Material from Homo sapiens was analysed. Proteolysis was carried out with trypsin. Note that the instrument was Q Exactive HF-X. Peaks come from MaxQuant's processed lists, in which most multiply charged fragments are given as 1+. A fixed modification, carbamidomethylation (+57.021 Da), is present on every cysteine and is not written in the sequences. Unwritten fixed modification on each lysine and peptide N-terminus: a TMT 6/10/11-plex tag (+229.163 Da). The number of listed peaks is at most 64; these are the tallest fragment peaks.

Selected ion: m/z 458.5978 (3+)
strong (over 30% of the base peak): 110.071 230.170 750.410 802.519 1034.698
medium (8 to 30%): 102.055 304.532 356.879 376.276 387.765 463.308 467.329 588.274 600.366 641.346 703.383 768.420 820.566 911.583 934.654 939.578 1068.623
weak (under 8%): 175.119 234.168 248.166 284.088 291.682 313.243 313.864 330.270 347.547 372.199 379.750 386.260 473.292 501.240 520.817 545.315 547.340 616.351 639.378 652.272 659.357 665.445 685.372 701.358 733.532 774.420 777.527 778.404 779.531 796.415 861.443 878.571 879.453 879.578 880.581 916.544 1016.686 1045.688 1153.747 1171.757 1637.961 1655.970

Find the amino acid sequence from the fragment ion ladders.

The precursor at m/z 458.5978, charge 3+, has a neutral mass of 1372.772 Da.

y fragments, read from the C-terminus, starting with one water and one proton (19.018):
y1 376.276: +357.258 = K(+229.16)
y2 463.308: +87.032 = S
y3 600.366: +137.058 = H
From: last y ion; to: whole peptide (MH+); difference: 773.41 = an open gap

Beginning at a proton (1.007), read the b ions from the N-terminus:
b? 545.315: +544.308 = an open gap
b? 616.351: +71.036 = A
b? 703.383: +87.032 = S
b? 774.420: +71.037 = A
Subtracting water and the last b ion from MH+: 581.35 = an open gap

Putting the steps together: <544.308>ASAHSK. This is not a full sequence.

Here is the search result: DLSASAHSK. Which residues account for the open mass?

(tmt)-DLS weighs 544.306, for the gap of 544.308.
Peptide mass: 1372.772 Da (calculated).

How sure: very high
Annotated peaks: 376.276 is y1, 463.308 is y2, 600.366 is y3, 545.315 is b3, 616.351 is b4, 703.383 is b5, 774.420 is b6, 291.682 is y3-H2O 2+, 685.372 is b5-H2O, 110.071 is H immonium, 230.170 is tag ion